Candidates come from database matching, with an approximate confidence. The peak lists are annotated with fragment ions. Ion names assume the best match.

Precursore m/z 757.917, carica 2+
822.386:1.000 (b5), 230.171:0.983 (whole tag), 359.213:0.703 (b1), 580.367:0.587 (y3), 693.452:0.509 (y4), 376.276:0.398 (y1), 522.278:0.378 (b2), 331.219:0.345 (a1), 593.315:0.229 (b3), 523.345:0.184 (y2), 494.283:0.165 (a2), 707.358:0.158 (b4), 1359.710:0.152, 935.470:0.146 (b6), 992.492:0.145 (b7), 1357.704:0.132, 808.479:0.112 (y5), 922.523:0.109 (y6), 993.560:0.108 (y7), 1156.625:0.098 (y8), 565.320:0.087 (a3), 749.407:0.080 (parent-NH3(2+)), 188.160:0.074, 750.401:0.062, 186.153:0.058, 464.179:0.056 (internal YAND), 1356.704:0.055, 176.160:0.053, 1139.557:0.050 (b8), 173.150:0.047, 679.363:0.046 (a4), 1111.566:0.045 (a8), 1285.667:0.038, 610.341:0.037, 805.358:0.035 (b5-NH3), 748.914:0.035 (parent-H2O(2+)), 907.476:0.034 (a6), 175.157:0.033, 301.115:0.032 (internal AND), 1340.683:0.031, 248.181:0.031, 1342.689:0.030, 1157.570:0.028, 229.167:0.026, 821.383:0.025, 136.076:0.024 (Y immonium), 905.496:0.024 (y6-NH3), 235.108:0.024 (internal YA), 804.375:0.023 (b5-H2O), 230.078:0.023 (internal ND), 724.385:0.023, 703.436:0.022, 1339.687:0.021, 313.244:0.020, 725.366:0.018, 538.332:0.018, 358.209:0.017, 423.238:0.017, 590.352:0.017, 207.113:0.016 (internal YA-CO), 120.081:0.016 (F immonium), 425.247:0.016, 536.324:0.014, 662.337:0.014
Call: [TMT6plex]-EYANDIGFK[TMT6plex]
ID confidence: 99%
Mods: a TMT 6/10/11-plex tag on the N-terminus and a TMT 6/10/11-plex tag on K9; Molecular formula: C64[13C]8H109N13[15N]2O20; Monoisotopic mass: 1513.8182 Da; Intensity explained: 86%; Cleavages seen: 8 of 8; Precursor neutral mass: 1513.819 Da; Order not shown by the fragments: none

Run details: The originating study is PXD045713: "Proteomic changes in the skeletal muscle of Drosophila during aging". The sample was taken from Drosophila melanogaster. Conditions of this sample: run type: fraction series; strain: w1118; material: thorax (skeletal muscle), male; mixed conditions: age 1 week and 8 weeks; fraction: 15. Cleavage enzyme: trypsin. Fragmentation by HCD; spectra measured on Orbitrap Fusion.